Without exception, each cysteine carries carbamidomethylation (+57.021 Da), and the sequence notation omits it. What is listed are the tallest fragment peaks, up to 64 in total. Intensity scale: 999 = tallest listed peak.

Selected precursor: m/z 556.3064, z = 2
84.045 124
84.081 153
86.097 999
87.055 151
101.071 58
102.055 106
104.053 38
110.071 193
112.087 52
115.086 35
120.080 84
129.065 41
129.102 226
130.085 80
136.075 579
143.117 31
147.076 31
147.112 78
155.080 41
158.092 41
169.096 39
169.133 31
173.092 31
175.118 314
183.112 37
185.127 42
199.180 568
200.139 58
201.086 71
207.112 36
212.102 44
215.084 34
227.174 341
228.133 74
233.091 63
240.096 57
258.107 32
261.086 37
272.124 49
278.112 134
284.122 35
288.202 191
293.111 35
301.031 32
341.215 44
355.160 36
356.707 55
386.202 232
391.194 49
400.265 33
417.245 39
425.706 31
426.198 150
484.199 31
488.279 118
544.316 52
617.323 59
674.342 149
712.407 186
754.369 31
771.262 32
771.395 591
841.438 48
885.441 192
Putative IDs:
  LLNPGEAELR (99%)
Modified residues: none | Molecular formula: C48H82N14O16 | Precursor mass error: -4.6 ppm | Intensity explained: 63% | Organism: Nitrospira moscoviensis
Identified fragments:
ion	m/z
imm E-H2O	84.045
imm L/I	86.097
imm N	87.055
imm E	102.055
imm R-NH3	112.087
PG internal	155.080
y1-NH3+	158.092
EA-CO internal	173.092
y1+	175.118
a2+	199.180
LN-CO internal	200.139
EA internal	201.086
NP internal	212.102
b2+	227.174
LN internal	228.133
GEA-H2O internal	240.096
GEA internal	258.107
PGE internal	284.122
y2+	288.202
b3+	341.215
PGEA internal	355.160
y7++	386.202
y3+	417.245
PGEAE internal	484.199
y4+	488.279
y5+	617.323
y6+	674.342
y7-NH3+	754.369
y7+	771.395
y8+	885.441

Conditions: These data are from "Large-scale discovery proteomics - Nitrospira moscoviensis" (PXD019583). Source species: Nitrospira moscoviensis. Experimental condition: run type: fraction series; strain: M-1; genome: NZ_CP011801.1; material: cells; medium: NOB mineral salts medium with nitrite; setting: membrane bioreactor, steady state; extract: soluble protein fraction, high pH reversed-phase fractionated; fraction: high pH fraction 3. Proteins were proteolysed with trypsin. The peptides were measured on Q Exactive.